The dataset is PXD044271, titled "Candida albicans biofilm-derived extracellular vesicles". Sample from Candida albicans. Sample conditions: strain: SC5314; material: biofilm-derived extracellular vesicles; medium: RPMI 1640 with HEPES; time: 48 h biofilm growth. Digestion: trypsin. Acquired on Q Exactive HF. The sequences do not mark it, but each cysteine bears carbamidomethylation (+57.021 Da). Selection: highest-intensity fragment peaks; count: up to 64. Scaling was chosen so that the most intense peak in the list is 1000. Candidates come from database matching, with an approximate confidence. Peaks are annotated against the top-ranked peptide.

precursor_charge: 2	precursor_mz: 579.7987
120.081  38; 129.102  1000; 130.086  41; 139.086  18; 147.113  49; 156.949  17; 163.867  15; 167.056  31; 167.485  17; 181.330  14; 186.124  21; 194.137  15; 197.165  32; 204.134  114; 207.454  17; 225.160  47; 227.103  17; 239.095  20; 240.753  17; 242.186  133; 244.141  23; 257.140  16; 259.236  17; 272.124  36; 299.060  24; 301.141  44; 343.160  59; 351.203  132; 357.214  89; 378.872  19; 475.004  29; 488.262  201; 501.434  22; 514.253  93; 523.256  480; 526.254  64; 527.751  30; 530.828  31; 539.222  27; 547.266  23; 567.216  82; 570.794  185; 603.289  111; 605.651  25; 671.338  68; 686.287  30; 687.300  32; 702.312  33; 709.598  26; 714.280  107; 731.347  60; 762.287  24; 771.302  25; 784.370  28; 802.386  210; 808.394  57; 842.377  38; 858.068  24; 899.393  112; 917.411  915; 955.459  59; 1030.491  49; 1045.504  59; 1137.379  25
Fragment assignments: 120.081 imm F | 129.102 y1-H2O | 130.086 y1-NH3 | 147.113 y1 | 186.124 y2-H2O | 204.134 y2 | 225.160 b2-NH3 | 242.186 b2 | 351.203 y3 | 357.214 b3 | 488.262 y4 | 514.253 y9-H2O²⁺ | 523.256 y9²⁺ | 570.794 precursor-H2O²⁺ | 603.289 y5 | 671.338 b6 | 731.347 y6 | 784.370 y7-H2O | 802.386 y7 | 808.394 b7 | 899.393 y8-H2O | 917.411 y8 | 955.459 b8 | 1045.504 y9
Proposed sequence: LKDAQDHFGK
Confidence: almost certain
Precursor error: -0.1 ppm
Share of listed intensity explained: 78%
Precursor neutral mass: 1157.583 Da